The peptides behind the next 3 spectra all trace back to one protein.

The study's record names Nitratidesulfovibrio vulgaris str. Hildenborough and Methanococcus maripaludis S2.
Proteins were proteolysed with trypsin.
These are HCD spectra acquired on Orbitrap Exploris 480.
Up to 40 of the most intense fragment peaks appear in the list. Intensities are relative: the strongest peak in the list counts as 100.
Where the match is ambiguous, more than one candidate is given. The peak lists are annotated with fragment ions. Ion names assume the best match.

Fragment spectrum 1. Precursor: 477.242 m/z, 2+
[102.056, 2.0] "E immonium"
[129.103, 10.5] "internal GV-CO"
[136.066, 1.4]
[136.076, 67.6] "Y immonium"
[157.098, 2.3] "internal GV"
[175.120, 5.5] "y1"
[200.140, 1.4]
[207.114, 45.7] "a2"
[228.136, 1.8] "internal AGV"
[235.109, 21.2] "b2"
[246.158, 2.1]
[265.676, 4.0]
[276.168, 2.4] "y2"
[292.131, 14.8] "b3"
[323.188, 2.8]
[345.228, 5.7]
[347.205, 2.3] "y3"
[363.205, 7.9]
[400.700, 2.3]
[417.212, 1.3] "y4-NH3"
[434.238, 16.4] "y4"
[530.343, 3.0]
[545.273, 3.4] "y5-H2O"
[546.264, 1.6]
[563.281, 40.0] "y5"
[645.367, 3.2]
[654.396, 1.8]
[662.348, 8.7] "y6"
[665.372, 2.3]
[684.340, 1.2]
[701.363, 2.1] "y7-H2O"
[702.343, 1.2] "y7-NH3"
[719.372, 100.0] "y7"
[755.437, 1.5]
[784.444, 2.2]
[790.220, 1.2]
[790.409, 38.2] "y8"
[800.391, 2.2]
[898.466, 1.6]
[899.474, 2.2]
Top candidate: YAGVESATR
Assignment confidence: 99%

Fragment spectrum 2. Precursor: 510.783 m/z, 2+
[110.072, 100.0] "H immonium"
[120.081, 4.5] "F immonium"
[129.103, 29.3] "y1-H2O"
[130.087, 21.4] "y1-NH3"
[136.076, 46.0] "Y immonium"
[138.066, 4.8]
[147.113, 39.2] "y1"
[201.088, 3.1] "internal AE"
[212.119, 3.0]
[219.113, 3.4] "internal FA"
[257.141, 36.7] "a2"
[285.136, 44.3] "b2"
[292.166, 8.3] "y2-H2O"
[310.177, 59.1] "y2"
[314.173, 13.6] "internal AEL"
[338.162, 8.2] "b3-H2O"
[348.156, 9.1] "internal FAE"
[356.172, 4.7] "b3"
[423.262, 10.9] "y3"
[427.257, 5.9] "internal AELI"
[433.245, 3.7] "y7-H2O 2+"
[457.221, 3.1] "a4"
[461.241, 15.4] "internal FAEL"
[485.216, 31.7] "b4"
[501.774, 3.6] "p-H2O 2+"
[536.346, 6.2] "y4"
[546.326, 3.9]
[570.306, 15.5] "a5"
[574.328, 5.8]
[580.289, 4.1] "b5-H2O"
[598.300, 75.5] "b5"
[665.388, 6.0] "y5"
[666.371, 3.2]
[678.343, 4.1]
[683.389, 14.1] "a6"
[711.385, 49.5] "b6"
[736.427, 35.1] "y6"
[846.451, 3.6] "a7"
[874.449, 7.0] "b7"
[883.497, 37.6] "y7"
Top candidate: HFAELIYK
Assignment confidence: 99%

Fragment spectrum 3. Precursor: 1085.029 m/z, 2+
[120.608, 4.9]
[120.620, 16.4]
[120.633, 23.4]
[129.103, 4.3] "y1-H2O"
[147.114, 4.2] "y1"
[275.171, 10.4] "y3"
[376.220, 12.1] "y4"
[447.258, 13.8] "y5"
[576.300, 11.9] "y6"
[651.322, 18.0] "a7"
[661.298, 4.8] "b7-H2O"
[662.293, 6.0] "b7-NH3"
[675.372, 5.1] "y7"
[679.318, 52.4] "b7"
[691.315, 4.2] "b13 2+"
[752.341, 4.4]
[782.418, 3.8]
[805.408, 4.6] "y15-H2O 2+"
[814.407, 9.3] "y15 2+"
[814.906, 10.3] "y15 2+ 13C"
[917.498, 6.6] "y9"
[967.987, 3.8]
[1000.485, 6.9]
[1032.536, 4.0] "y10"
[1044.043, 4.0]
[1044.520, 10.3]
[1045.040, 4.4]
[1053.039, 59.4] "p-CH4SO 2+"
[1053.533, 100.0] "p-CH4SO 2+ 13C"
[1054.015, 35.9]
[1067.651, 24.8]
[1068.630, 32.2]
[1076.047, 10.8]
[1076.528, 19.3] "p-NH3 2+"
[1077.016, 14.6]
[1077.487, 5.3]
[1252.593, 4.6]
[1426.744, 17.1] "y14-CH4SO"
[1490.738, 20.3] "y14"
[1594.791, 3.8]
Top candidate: GLGNAEHPTM(ox)LDELVEATGAK
Assignment confidence: 99%

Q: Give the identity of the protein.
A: H(2)/formate:CoB-CoM heterodisulfide,ferredoxin reductase subunit B2 (hdrB2, Q6LYD8, Methanococcus maripaludis).

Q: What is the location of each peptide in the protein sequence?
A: YAGVESATR (15-23), HFAELIYK (121-128), GLGNAEHPTMLDELVEATGAK (163-183).

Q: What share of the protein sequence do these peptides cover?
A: 38 out of 293 residues (13%).